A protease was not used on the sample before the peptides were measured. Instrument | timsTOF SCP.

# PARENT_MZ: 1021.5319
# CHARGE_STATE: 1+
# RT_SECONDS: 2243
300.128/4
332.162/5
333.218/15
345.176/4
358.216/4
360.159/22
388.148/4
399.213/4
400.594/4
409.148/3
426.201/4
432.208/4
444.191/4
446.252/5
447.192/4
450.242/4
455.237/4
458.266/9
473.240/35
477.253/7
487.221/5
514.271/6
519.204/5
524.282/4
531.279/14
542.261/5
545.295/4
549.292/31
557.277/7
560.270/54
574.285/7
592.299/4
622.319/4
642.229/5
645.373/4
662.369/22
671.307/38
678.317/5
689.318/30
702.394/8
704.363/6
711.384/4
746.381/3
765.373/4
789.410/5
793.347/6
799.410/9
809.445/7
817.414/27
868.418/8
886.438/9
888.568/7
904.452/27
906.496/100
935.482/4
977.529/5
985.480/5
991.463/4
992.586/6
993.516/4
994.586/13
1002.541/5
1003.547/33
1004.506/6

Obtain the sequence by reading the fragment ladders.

With a charge of 1+, the precursor at m/z 1021.5319 amounts to 1020.525 Da as a neutral molecule.

For the y series, read from the C-terminus and start from water plus a proton (19.018):
y? 333.218: +314.200 = a stretch of undetermined residues
y? 549.292: +216.074 = a gap that could be C + L/I, or D + T, or E + S
y? 662.369: +113.077 = L/I
y? 809.445: +147.076 = F
y? 906.496: +97.051 = P
Whole peptide (MH+) minus the last y ion: 115.04 = D

b series read N-terminus first; origin at a proton (1.007):
b? 360.159: +359.152 = a stretch of undetermined residues
b? 473.240: +113.081 = L/I
b? 560.270: +87.030 = S
b? 689.318: +129.048 = E
b? 817.414: +128.096 = K
b? 904.452: +87.038 = S
The whole peptide (MH+ - H2O) lies 99.07 above the last b ion, matching V

The peptide matched here is DPFLSEKSV; its mass is calculated as 1020.513 Da. The steps do not tell L from I, so the letters chosen there are not shown by the ladders.

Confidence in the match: secure, 99%
Peaks accounted for:
ion	m/z
y3	333.218
y5	549.292
y6	662.369
y7	809.445
y8	906.496
b3	360.159
b4	473.240
b5	560.270
b6	689.318
b7	817.414
b8	904.452
y5-H2O	531.279
b4-H2O	455.237
b5-H2O	542.261
b6-H2O	671.307
b7-H2O	799.410
b8-H2O	886.438
a3	332.162
a7	789.410
precursor-NH3	1004.506
int SEK	345.176
int PFL	358.216
int SEKS	432.208
int LSEK	458.266
int PFLSE	574.285
int PFLSEK	702.394